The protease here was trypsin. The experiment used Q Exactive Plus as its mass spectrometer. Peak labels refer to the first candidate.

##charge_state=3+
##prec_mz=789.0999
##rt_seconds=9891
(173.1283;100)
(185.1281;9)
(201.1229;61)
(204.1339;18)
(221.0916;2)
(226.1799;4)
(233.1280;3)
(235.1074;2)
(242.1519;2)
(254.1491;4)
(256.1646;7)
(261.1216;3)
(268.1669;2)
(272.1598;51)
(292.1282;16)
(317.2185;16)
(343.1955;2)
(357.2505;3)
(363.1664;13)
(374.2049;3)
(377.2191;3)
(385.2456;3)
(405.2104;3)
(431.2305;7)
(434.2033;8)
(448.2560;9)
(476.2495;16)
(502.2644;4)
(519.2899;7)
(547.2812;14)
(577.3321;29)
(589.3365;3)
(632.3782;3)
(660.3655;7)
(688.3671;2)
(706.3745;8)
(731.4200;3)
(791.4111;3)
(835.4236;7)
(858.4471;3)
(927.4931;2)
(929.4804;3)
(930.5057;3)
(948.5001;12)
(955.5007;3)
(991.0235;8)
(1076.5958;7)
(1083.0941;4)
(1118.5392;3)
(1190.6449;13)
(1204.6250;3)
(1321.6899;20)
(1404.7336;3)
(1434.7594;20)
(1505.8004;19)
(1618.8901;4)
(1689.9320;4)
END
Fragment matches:
* 204.1339 = y2
* 317.2185 = y3
* 577.3321 = y5
* 706.3745 = y6
* 835.4236 = y7
* 948.5001 = y8
* 1076.5958 = y9
* 1190.6449 = y10
* 1321.6899 = y11
* 1434.7594 = y12
* 1505.8004 = y13
* 1618.8901 = y14
* 1689.9320 = y15
* 955.5007 = y17++
* 991.0235 = y18++
* 1083.0941 = y20++
* 201.1229 = b2
* 272.1598 = b3
* 385.2456 = b4
* 688.3671 = y6-H2O
* 930.5057 = y8-H2O
* 254.1491 = b3-H2O
* 173.1283 = a2
* 357.2505 = a4
* 185.1281 = int. AI
* 221.0916 = int. GY
* 233.1280 = int. PY-CO
* 235.1074 = int. YA
* 256.1646 = int. AIA
* 261.1216 = int. PY
* 292.1282 = int. AGY
* 363.1664 = int. AGYA
* 374.2049 = int. PYL
* 405.2104 = int. IAGY
* 431.2305 = int. PYLG
Best match: TVAIAGYALALMNKLEEPYLGK
Estimated probability: 99%
Other contenders: none close
Elemental formula: C109H177N25O31S; Precursor error: +0.7 ppm; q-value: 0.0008; Measured neutral mass: 2364.278 Da; Cleavage: one end was not made by the enzyme